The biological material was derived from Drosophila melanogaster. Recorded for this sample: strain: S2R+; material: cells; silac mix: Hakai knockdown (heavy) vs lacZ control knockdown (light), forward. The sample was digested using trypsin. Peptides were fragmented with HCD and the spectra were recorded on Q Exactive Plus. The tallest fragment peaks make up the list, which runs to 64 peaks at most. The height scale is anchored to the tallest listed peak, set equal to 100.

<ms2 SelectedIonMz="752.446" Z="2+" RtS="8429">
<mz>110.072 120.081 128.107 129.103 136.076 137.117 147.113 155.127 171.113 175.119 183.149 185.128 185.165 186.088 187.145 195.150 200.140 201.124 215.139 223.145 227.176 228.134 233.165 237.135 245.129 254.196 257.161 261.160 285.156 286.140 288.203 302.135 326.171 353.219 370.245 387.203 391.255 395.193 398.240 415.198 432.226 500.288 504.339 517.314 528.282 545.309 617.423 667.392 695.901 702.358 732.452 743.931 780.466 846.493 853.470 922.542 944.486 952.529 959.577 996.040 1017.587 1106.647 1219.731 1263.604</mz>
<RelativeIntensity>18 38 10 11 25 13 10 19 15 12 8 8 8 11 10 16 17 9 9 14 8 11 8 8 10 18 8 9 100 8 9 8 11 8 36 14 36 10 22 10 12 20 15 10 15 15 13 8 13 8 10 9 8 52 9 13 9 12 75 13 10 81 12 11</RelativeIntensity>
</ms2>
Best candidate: LGNLFLNDLLHVK(+8)
Confidence in the match: 0.99
Mods: a heavy SILAC label on K13; Formula: C64[13C]6H114N16[15N]2O18; Theoretical neutral mass: 1502.8700 Da; Share of listed intensity explained: 67%; Bonds covered: 12 of 12; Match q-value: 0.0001; Protein: Serine/threonine-protein kinase polo (polo, P52304); Precursor neutral mass: 1502.877 Da; Order taken from the database: none
Fragment annotation: 110.07 = immonium H; 120.08 = immonium F; 137.12 = y1-H2O; 155.13 = y1; 171.11 = b2; 200.14 = internal NL-CO; 227.18 = internal LL; 228.13 = internal NL; 233.17 = internal LF-CO; 237.14 = internal HV; 254.20 = y2; 257.16 = a3; 261.16 = internal LF; 285.16 = b3; 370.25 = a4; 391.26 = y3; 398.24 = b4; 432.23 = internal GNLF; 504.34 = y4; 517.31 = a5; 528.28 = b5-NH3; 545.31 = b5; 617.42 = y5; 667.39 = y11 2+; 695.90 = y12 2+; 732.45 = y6; 743.93 = prec-NH3 2+; 846.49 = y7; 959.58 = y8; 1106.65 = y9; 1219.73 = y10